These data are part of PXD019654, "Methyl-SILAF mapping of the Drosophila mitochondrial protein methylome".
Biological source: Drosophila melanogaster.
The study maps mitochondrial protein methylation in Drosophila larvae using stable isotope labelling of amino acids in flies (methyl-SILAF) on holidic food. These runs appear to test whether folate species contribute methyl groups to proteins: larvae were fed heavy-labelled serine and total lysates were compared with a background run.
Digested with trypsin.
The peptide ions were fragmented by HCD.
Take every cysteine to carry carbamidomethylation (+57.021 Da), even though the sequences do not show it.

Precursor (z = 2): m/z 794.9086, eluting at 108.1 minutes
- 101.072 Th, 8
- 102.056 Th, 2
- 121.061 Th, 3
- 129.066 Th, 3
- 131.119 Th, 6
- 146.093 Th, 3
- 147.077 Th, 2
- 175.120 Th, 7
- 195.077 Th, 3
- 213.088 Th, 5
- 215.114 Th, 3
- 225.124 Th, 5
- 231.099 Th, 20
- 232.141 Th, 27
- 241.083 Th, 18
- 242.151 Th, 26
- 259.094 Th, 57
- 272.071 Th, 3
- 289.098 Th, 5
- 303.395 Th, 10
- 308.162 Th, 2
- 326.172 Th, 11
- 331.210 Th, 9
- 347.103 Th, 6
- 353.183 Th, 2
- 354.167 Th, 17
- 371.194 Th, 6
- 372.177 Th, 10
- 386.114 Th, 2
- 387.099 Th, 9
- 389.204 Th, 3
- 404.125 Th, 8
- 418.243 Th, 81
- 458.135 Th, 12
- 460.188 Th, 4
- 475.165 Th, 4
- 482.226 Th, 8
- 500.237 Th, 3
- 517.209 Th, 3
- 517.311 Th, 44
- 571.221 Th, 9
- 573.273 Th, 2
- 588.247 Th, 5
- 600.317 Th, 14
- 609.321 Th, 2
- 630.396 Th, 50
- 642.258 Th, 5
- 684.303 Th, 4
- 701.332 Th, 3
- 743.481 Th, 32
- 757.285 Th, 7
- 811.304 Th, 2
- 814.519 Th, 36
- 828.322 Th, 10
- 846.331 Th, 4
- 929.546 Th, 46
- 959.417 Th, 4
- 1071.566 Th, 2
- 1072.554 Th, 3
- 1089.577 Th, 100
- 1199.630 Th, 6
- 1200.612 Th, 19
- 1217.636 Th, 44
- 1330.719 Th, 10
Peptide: EEIQCDALLVSVGR
ID confidence: almost certain
Elemental formula: C66H113N19O24S
Cleavages seen: 12 of 13
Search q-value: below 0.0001
Source protein: Dihydrolipoyl dehydrogenase (Dld, Q9VVL7)
Location: 297-310
Order taken from the database: none
Ion assignments: 1089.58 = y10 | 418.24 = y4 | 259.09 = b2 | 630.40 = y6 | 929.55 = y9 | 517.31 = y5 | 1217.64 = y11 | 814.52 = y8 | 743.48 = y7 | 232.14 = y2 | 242.15 = int. IQ | 231.10 = a2 | 1200.61 = y11-NH3 | 241.08 = b2-H2O | 354.17 = b3-H2O | 600.32 = y11-H2O 2+ | 372.18 = b3 | 828.32 = b7-H2O | 1330.72 = y12 | 331.21 = y3 | 482.23 = b4-H2O | 101.07 = immonium Q | 404.13 = int. QCD | 757.29 = b6-H2O | 175.12 = y1 | 347.10 = int. CDA | 1199.63 = y11-H2O | 371.19 = int. EIQ | 289.10 = int. QC | 642.26 = b5-H2O | 460.19 = int. CDAL | 846.33 = b7 | 475.17 = int. QCDA | 959.42 = b8 | 215.11 = y2-NH3 | 517.21 = int. IQCD | 500.24 = b4 | 1072.55 = y10-NH3 | 102.06 = a1 | 609.32 = y11 2+ | 353.18 = int. EIQ-H2O | 1071.57 = y10-H2O